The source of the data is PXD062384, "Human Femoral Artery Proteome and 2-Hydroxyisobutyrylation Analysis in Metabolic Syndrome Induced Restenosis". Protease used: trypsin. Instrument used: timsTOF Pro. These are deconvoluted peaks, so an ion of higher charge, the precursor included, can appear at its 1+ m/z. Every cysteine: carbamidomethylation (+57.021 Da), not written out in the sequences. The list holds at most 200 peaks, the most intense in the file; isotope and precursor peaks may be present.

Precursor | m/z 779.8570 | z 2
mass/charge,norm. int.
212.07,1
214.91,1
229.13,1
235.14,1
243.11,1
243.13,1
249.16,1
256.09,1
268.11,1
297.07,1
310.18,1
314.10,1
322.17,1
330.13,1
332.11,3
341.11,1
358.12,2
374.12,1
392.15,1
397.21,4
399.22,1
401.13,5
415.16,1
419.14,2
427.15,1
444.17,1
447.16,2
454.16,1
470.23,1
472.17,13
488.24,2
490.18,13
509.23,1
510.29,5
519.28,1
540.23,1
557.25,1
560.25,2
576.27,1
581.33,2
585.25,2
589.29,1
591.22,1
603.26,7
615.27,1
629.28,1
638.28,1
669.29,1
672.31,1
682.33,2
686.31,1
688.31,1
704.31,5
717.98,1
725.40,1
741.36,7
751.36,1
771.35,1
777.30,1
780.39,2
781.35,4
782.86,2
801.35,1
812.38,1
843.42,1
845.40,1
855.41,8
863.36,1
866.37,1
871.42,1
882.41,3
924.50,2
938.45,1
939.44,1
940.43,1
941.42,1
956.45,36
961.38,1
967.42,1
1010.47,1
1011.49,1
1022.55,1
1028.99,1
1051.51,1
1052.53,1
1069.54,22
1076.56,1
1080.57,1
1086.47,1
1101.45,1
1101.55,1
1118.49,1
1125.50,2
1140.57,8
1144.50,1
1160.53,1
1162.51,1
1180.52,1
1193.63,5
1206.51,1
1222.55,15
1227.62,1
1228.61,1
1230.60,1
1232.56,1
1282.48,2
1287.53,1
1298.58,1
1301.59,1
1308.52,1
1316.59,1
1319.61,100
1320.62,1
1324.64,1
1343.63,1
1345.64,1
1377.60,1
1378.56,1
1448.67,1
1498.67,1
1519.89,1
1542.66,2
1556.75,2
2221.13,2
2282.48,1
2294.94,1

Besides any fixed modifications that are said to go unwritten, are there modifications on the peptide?
Negative.

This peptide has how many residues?
It has 14 residues.

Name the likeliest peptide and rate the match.
DTDSAITNCALSYK
Match confidence: firm, 99%

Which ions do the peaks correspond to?
y2 (310.18); b3-H2O (314.10); b3 (332.11); y3 (397.21); b4-H2O (401.13); b4 (419.14); b5-H2O (472.17); b5 (490.18); y4 (510.29); y5 (581.33); b6-H2O (585.25); b6 (603.26); b7-H2O (686.31); b7 (704.31); y6 (741.36); parent-NH3^2+ (771.35); y7 (855.41); y8-H2O (938.45); y8-NH3 (939.44); y8 (956.45); y9-H2O (1051.51); y9 (1069.54); y10 (1140.57); b11-H2O (1144.50); b11 (1162.51); y11 (1227.62); y12-H2O (1324.64)

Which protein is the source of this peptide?
Tenascin (TNC, P24821), residues 2128 to 2141.